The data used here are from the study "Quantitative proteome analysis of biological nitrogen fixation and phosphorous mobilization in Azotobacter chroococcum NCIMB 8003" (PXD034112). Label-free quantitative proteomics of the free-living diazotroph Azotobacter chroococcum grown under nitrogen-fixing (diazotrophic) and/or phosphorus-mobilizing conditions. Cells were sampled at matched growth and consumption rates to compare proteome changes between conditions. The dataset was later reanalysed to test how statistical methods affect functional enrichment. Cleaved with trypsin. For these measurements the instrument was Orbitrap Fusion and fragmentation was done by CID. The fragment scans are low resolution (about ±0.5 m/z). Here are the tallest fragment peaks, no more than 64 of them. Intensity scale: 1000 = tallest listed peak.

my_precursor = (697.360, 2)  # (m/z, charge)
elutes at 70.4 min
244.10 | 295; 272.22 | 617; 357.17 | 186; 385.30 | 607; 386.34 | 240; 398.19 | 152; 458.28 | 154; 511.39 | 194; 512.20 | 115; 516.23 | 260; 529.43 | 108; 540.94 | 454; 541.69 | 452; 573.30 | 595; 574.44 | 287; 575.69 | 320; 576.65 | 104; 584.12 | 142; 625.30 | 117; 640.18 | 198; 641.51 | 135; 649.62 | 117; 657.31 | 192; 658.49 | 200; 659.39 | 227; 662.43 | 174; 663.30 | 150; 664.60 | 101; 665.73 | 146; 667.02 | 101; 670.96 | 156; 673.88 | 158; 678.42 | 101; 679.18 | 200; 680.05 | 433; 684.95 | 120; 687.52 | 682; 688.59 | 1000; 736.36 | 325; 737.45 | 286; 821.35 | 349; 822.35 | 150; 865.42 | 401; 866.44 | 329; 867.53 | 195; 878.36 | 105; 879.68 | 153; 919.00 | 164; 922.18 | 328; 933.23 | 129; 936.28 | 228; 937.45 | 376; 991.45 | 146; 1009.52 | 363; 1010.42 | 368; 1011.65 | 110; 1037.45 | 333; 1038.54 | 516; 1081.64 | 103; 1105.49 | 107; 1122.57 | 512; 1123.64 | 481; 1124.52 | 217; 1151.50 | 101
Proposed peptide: GWLTAEYGMLPR, probability 0.99
Elemental formula: C64H96N16O17S
Calculated monoisotopic mass: 1392.6860 Da
Bond coverage: 9 of 11
Precursor neutral mass: 1392.705 Da
Peak assignments: 244.10 is b2; 272.22 is y2; 357.17 is b3; 385.30 is y3; 458.28 is b4; 516.23 is y4; 573.30 is y5; 574.44 is y5 13C; 575.69 is y10^2; 688.59 is parent-H2O^2; 736.36 is y6; 821.35 is b7; 822.35 is b7 13C; 865.42 is y7; 878.36 is b8; 991.45 is b9-H2O; 1009.52 is b9; 1037.45 is y9; 1122.57 is b10